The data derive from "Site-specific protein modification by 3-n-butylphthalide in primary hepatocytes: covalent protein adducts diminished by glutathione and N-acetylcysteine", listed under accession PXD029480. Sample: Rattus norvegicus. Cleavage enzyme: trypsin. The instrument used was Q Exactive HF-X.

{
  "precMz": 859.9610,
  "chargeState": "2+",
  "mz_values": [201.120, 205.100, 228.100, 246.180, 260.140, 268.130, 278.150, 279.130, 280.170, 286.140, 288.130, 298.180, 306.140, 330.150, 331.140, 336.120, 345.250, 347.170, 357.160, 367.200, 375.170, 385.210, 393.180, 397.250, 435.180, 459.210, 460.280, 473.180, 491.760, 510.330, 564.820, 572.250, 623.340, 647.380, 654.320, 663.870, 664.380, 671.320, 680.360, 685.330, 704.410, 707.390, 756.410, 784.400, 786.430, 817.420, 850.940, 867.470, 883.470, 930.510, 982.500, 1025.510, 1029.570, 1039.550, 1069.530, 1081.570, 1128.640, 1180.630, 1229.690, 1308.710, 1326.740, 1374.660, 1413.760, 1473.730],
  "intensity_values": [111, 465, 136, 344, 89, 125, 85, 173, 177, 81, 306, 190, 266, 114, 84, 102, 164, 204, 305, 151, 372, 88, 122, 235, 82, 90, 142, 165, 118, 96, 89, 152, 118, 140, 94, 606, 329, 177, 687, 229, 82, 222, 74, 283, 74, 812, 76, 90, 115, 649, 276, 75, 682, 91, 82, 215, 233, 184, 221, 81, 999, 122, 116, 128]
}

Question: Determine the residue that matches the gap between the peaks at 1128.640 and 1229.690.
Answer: The difference is 101.050, which corresponds to threonine (T), residue mass 101.048.

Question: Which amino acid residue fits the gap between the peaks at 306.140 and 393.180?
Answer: The gap is 87.040, which matches serine (S), residue mass 87.032.

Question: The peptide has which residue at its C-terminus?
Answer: Lysine, written K.

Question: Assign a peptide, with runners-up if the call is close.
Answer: FGTSPTVVLHGYDVVK (confidence 99%)

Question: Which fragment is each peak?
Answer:
1326.740,y12
817.420,y7
680.360,y6
1029.570,y9
930.510,y8
663.870,y12²⁺
205.100,b2
375.170,b4-H2O
246.180,y2
288.130,b3-H2O
306.140,b3
1128.640,y10
707.390,y13²⁺
1229.690,y11
473.180,int. HGYD
345.250,y3
460.280,y4
1473.730,b14
268.130,int. TSP-H2O
393.180,b4
1374.660,b13
623.340,y5
1413.760,y13
336.120,int. GYD
510.330,int. PTVVL
1039.550,b10
564.820,y10²⁺
385.210,int. SPTV
278.150,a3
1308.710,y12-H2O
286.140,int. TSP
850.940,prec-H2O²⁺
786.430,y15²⁺

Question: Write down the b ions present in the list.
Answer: b2, b3, b4, b10, b13 and b14.